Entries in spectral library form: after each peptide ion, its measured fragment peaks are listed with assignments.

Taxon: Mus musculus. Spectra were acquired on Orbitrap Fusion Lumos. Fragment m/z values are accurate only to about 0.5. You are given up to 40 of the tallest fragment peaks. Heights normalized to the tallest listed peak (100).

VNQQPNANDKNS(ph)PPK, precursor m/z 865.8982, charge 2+
129.14 ... 5 y1-H2O,
136.06 ... 11,
152.04 ... 4,
175.09 ... 4,
214.11 ... 6 b2,
226.16 ... 5 y2-H2O,
239.15 ... 4,
243.14 ... 4,
244.27 ... 9 y2,
257.08 ... 6,
325.25 ... 4 b3-NH3,
329.17 ... 12,
341.23 ... 19 y3,
342.17 ... 10 b3,
348.11 ... 9,
349.06 ... 4,
359.19 ... 8,
410.19 ... 5 y4-H3PO4,
428.22 ... 5,
436.28 ... 4,
524.30 ... 6 y5-H3PO4,
582.44 ... 4 y11-H3PO4++,
604.42 ... 6,
612.42 ... 4,
624.38 ... 4,
652.45 ... 4 y6-H3PO4,
653.33 ... 4,
662.31 ... 4,
722.46 ... 7,
738.46 ... 4,
750.42 ... 13 y6,
751.28 ... 5 y6 13C,
768.41 ... 100,
769.49 ... 5,
786.35 ... 15,
823.29 ... 6,
848.39 ... 6,
1163.64 ... 14 y11-H3PO4,
1164.73 ... 7 y11-H3PO4 13C,
1165.57 ... 4
Estimated probability: 99%